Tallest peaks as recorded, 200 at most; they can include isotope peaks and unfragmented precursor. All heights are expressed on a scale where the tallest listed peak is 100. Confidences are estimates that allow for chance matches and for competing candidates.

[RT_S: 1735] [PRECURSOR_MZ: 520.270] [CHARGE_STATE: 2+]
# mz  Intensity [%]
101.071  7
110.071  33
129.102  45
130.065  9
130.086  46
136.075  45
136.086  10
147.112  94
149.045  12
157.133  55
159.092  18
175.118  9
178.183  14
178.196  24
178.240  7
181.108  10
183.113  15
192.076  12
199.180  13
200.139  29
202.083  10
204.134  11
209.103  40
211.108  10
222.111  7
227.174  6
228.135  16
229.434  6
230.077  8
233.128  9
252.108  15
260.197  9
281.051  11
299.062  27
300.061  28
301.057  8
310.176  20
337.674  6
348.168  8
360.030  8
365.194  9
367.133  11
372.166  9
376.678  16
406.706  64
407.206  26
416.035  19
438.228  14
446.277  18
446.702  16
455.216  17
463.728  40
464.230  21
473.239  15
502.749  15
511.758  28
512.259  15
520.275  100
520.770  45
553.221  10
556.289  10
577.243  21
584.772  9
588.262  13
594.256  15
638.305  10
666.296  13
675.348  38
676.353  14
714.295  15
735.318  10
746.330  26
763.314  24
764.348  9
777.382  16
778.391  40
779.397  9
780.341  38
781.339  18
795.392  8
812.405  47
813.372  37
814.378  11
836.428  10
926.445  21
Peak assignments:
147.112  y1
260.197  y2
446.277  y3
675.348  y5
812.405  y6
406.706  y6^2+
926.445  y7
463.728  y7^2+
228.135  b2
365.194  b3
780.341  b6
129.102  y1-H2O
130.086  y1-NH3
455.216  y7-NH3^2+
211.108  b2-NH3
348.168  b3-NH3
763.314  b6-NH3
200.139  a2
511.758  precursor-NH3^2+
202.083  int ND-CO
230.077  int ND
252.108  int NH
367.133  int HND
110.071  imm. H
159.092  imm. W
407.206  y6^2+ M+1
464.230  y7^2+ M+1
512.259  precursor-NH3^2+ M+1
676.353  y5 M+1
781.339  b6 M+1
Match: LNHNDWIK (prob. 0.99)
Elemental formula: C47H70N14O13
Theoretical neutral mass: 1038.5247 Da
Explained intensity: 45%
Bonds covered: 6 of 7
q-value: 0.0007
Source protein: V-type proton ATPase subunit C 1 (ATP6V1C1, P21283)
Position in protein: 192-199
Organism: Homo sapiens

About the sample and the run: The specimen is from Homo sapiens. Conditions of this sample: material: retinal pigment epithelium, organelle-enriched fraction; clinical group: no AMD (Minnesota Grading System stage 1). Digestion of the proteins employed trypsin. Instrument used: Orbitrap Fusion Lumos.